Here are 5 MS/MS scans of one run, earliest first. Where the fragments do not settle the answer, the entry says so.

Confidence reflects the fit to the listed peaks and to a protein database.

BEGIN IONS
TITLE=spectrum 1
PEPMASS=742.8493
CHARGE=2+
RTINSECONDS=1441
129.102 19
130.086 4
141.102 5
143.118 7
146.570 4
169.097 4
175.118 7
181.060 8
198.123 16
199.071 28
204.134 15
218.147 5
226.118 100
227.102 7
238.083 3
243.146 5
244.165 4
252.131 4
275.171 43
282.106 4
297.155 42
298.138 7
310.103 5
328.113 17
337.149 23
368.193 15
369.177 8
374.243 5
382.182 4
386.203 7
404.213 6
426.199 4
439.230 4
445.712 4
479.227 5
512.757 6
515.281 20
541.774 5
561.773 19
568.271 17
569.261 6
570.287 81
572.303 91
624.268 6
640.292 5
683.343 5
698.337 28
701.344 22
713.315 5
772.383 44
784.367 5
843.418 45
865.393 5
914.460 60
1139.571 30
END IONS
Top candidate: ESEPQAAAEPAE[+57.0215]AK - 0.60; alternatively ESEPQAAAEPAEAK[+57.0215] - 0.05; alternatively anything else - 0.35
The peaks do not settle the modification site.
Assigned peaks, assuming the first: y2 +AK = 218.147, y3 +E[+57.0215] = 404.213, y5 +PA = 572.303, y6 +E = 701.344, y7 +A = 772.383, y8 +A = 843.418, y9 +A = 914.460, y11 +PQ = 1139.571, y11^2 = 570.287, b7 = 713.315, y1-H2O = 129.102, y1-NH3 = 130.086, y3-H2O = 386.203, y10-H2O^2 = 512.757, y11-NH3^2 = 561.773, b2-H2O = 199.071, b3-H2O = 328.113, b6-H2O = 624.268, PA-CO internal = 141.102, PA internal = 169.097, PQ-CO internal = 198.123, PQ internal = 226.118, EP internal = 227.102, PQA internal = 297.155, AEP internal = 298.138, PQAA internal = 368.193, AAEP internal = 369.177, EPQA internal = 426.199, PQAAA internal = 439.230, PQAAAE internal = 568.271

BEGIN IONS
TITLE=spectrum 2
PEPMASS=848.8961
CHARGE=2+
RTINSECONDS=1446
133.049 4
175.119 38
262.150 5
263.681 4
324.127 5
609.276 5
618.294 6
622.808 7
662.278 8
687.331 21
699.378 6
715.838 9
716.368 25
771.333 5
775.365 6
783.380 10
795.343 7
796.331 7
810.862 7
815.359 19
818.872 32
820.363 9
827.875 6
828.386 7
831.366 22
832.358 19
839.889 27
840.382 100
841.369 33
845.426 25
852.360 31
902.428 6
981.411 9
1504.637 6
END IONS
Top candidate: [+57.0215]-HEERQDEHGFISR - 0.35; alternatively H[+57.0215]EERQDEHGFISR - 0.25; alternatively HE[+57.0215]ERQDEHGFISR - 0.10; alternatively anything else - 0.30
The peaks do not settle the modification site.
Assigned peaks, assuming the first: y1 +R = 175.119, y2 +S = 262.150, y7 = 845.426, y10^2 +RQD = 622.808, y11^2 +E = 687.331, b2 +[+57.0215]-HE = 324.127, b4 +ER = 609.276, b6 +QD = 852.360, b7 +E = 981.411, y7-NH3 = 828.386, b12-H2O = 1504.637, parent-H2O^2 = 839.889, parent-NH3^2 = 840.382

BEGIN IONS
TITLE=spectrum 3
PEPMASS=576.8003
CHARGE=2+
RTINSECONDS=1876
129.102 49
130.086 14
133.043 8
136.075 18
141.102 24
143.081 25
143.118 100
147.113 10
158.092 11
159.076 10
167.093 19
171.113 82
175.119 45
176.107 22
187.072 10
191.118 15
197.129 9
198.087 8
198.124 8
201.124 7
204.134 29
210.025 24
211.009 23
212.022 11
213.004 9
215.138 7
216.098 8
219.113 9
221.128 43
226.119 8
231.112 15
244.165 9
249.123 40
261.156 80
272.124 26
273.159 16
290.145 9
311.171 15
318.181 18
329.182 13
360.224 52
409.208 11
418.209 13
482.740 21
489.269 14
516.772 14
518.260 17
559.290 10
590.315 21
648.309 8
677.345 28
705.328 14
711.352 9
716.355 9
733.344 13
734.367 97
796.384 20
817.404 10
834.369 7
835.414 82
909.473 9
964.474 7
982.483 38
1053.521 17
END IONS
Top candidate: unidentified

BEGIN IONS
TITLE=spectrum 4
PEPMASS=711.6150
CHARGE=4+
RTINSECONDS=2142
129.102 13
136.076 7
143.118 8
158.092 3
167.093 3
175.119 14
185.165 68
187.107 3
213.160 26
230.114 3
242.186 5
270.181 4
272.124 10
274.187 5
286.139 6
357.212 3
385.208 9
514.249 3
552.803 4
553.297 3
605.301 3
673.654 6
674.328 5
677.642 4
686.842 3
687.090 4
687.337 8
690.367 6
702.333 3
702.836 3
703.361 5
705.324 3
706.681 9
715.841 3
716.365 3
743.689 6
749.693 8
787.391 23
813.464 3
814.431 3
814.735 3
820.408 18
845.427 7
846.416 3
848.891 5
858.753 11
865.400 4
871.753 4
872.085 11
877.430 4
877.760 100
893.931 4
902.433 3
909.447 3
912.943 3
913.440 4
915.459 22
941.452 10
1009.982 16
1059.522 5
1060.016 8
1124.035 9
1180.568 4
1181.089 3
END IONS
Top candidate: VLGDVIEVHGKH[+57.0215]EERQDEHGFISR - 0.25; alternatively VLGDVIEVHGKHEE[+57.0215]RQDEHGFISR - 0.15; alternatively VLGDVIEVHGKHEERQD[+57.0215]EHGFISR - 0.10; alternatively VLGDVIEVHGKHE[+57.0215]ERQDEHGFISR - 0.10; alternatively anything else - 0.40
The peaks do not settle the modification site.
Assigned peaks, assuming the first: y1 +R = 175.119, y7 = 845.427, y11^2 = 687.337, y13^2 +H[+57.0215]E = 848.891, y14^2 +K = 912.943, y15^2 +G = 941.452, y16^2 +H = 1009.982, y16^3 = 673.654, y17^2 +V = 1059.522, y17^3 = 706.681, y18^2 +E = 1124.035, y18^3 = 749.693, y19^2 +I = 1180.568, y19^3 = 787.391, y20^3 +V = 820.408, y21^3 +D = 858.753, y22^3 +G = 877.760, y23^3 +L = 915.459, y23^4 = 686.842, b2 +VL = 213.160, b3 +G = 270.181, b4 +D = 385.208, y1-NH3 = 158.092, a2 = 185.165, a3 = 242.186, a4 = 357.212, GDV internal = 272.124, LGD internal = 286.139, y23^4 13C = 687.090, y14^2 13C = 913.440, y17^2 13C = 1060.016

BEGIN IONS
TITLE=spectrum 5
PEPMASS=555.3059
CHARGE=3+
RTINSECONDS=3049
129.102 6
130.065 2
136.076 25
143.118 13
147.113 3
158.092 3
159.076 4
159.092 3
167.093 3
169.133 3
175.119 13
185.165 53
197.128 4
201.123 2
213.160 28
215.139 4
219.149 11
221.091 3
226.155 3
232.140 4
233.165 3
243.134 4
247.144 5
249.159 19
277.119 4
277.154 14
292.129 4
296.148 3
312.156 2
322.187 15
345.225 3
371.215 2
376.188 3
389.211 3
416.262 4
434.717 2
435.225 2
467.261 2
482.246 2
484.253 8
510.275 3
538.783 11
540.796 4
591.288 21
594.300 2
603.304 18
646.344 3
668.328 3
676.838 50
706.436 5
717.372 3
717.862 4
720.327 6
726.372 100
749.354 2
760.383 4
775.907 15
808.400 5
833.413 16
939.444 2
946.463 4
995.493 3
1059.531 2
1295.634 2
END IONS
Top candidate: LVVFELE[+57.0215]NFQGRR - 0.75; alternatively anything else - 0.25
Assigned peaks: y1 +R = 175.119, y6^2 = 389.211, y8^2 +LE[+57.0215] = 538.783, y9^2 +E = 603.304, y10^2 +F = 676.838, y11^2 +V = 726.372, y12^2 +V = 775.907, b2 +LV = 213.160, y1-NH3 = 158.092, y3-NH3 = 371.215, y5-NH3 = 646.344, y6-NH3 = 760.383, y8-NH3 = 1059.531, y9-H2O^2 = 594.300, y10-NH3^2 = 668.328, y11-H2O^2 = 717.372, y11-NH3^2 = 717.862, a2 = 185.165, EL-CO internal = 215.139, VF-CO internal = 219.149, EL internal = 243.134, VF internal = 247.144, FE internal = 277.119, VFE internal = 376.188

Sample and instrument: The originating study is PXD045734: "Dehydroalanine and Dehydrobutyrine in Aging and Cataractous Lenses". Sampled organism(s): Homo sapiens. Conditions of this sample: material: lens fiber cells; extract: urea-insoluble fraction; lens region: cortex. Cleaved with trypsin. Instrument = Q Exactive; fragmentation = HCD.